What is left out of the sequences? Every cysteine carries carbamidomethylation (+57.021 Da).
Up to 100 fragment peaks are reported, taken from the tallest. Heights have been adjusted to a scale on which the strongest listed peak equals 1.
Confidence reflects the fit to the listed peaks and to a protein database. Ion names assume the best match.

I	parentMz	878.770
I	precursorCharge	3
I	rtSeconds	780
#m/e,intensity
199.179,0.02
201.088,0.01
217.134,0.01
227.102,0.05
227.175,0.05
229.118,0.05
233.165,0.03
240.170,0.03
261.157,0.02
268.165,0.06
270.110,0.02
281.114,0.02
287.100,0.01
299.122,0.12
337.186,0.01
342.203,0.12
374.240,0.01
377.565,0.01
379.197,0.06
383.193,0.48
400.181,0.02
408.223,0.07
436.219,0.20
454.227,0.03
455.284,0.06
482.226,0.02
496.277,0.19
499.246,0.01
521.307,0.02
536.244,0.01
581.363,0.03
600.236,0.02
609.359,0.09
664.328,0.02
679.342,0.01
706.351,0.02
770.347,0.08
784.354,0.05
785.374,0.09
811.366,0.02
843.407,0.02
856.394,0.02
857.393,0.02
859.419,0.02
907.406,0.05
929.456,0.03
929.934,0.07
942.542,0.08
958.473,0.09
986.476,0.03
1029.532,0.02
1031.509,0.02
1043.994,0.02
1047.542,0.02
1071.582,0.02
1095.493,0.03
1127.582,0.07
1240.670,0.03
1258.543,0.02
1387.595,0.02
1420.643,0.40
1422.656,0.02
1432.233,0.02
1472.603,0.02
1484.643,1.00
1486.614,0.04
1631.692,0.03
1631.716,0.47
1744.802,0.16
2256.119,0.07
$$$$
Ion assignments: y3²⁺ (227.102), y4 (600.236), y6 (770.347), y7 (907.406), y9 (1095.493), y10 (1258.543), y11 (1387.595), y12 (1484.643), y13 (1631.716), y14 (1744.802), y15²⁺ (929.456), y19 (2256.119), b4 (379.197), b5 (436.219), b7 (664.328), y4-CH4SO (536.244), y6-CH4SO (706.351), y7-CH4SO (843.407), y12-CH4SO (1420.643), a5 (408.223), int. LI-CO (199.179), int. LI (227.175), int. LD (229.118), int. IF-CO (233.165), int. IF (261.157), int. GLP (268.165), int. LDL (342.203), int. IIF (374.240), int. PGLD (383.193), int. LDLI (455.284), int. PGLDL (496.277), int. PGLDLI (609.359)
Possible peptides:
1. [-17.0265]-QGLPGLDLIIFPEYSTHGIM[+15.9949]YDR	99%
Modified residues: cyclisation to pyroglutamate on the N-terminus and oxidation on M20
Molecular formula: C121H180N28O36S
Theoretical neutral mass: 2633.2836 Da
Bonds covered: 14 of 22
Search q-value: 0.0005
Source protein: Aliphatic amidase (amiE, O25067)

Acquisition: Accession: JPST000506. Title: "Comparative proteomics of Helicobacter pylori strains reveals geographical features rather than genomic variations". Bacterial cell lysates digested with trypsin, with phosphopeptide analysis; LC-MS/MS on Q Exactive and TripleTOF 5600 instruments. Conditions of this sample: organism: Helicobacter pylori. Protein digestion was performed with trypsin.